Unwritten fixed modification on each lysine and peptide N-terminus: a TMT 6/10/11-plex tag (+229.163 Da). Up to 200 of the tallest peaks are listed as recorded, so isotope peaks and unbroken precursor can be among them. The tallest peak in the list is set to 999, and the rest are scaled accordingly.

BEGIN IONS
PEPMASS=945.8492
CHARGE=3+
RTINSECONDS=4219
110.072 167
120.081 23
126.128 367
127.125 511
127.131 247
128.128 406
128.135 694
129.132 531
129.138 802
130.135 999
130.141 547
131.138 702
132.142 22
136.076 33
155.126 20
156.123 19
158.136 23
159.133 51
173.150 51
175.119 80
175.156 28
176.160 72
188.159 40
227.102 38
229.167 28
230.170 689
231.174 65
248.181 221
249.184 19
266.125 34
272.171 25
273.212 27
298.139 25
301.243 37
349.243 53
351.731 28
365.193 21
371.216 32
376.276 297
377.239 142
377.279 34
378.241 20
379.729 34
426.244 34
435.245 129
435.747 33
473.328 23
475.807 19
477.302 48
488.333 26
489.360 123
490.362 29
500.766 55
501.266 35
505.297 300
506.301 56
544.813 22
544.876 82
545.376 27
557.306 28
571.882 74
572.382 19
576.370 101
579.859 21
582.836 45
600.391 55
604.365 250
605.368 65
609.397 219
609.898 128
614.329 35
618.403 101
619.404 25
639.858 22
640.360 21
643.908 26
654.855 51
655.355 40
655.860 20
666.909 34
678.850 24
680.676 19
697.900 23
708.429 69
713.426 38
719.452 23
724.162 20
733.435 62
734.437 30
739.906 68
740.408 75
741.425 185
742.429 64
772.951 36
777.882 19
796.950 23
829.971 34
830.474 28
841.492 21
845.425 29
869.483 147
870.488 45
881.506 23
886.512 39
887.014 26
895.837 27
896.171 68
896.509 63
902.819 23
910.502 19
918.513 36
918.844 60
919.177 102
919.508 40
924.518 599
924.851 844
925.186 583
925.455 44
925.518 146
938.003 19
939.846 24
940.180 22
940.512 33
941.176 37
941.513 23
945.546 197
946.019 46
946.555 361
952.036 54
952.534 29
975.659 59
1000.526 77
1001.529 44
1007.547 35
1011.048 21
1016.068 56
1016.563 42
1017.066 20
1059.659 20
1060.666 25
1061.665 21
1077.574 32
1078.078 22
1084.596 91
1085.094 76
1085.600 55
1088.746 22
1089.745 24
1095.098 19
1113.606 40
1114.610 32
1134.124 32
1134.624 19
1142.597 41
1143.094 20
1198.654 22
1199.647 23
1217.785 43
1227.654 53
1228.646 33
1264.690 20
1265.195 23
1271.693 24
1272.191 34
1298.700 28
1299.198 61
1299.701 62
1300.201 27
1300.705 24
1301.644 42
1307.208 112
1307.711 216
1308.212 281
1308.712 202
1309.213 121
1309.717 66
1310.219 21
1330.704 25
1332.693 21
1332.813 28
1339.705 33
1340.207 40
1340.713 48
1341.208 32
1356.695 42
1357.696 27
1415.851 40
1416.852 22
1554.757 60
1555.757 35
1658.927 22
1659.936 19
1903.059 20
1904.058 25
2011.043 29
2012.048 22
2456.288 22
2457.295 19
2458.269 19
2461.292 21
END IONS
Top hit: FQVHQMLNEM[Oxidation]DELKELK
Confidence in the match: 99%
Could also be: -
Chemical formula: C117[13C]12H210N27[15N]3O36S2 | Precursor mass error: -0.8 ppm | Share of listed intensity explained: 71% | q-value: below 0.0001 | Organism: Equus caballus | Measured neutral mass: 2834.526 Da | Stretches of unproven order: none
Annotated peaks:
y1 376.28
y2 489.36
y3 618.40
y4 975.66
y4++ 488.33
y5 1088.75
y5++ 544.88
y6 1217.79
y6++ 609.40
y7 1332.81
y7++ 666.91
y11++ 918.51
b1 377.24
b2 505.30
b3 604.37
b4 741.43
b4++ 371.22
b5 869.48
b5++ 435.25
b6 1000.53
b6++ 500.77
b7 1113.61
b7++ 557.31
b8 1227.65
b8++ 614.33
b9 1356.70
b9++ 678.85
y3-H2O 600.39
y8-CH4SO 1415.85
y10-CH4SO 1658.93
y11-CH4SO++ 886.51
y12-CH4SO 1903.06
b5-H2O++ 426.24
b11-CH4SO 1554.76
a1 349.24
a2 477.30
a3 576.37
a4 713.43
a5 841.49
a7 1085.60
a8 1199.65
prec-CH4SO+++ 924.52
prec-H2O+++ 939.85
int HQ 266.13
int QVH 365.19
imm H 110.07
imm F 120.08
intact tag 230.17
reporter 126.13
reporter 127.13
reporter 127.13
reporter 128.13
reporter 128.14
reporter 129.13
reporter 129.14
reporter 130.14
reporter 130.14
reporter 131.14
reporter isotope 132.14
intact tag isotope 231.17
y1 isotope 377.28
b1 isotope 378.24
b5++ isotope 435.75
y2 isotope 490.36
b6++ isotope 501.27
b2 isotope 506.30
y5++ isotope 545.38
b3 isotope 605.37
y6++ isotope 609.90
y3 isotope 619.40
b4 isotope 742.43
b5 isotope 870.49
y11-CH4SO++ isotope 887.01
prec-CH4SO+++ isotope 924.85
prec-CH4SO+++ 2nd isotope 925.19
prec-CH4SO+++ 3rd isotope 925.52
prec-H2O+++ isotope 940.18
prec-H2O+++ 2nd isotope 940.51
b6 isotope 1001.53
y5 isotope 1089.75
b7 isotope 1114.61
b8 isotope 1228.65
b9 isotope 1357.70
y8-CH4SO isotope 1416.85
b11-CH4SO isotope 1555.76
y10-CH4SO isotope 1659.94
y12-CH4SO isotope 1904.06

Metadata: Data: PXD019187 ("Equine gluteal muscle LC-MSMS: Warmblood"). Origin (species): Equus caballus. Sample details: strain: Warmblood; material: gluteus medius muscle; mixed groups: myofibrillar myopathy and control horses in one TMT10 set; extract: RIPA buffer protein extract, tryptic peptides. Proteolysis: trypsin. Source instrument: Q Exactive HF.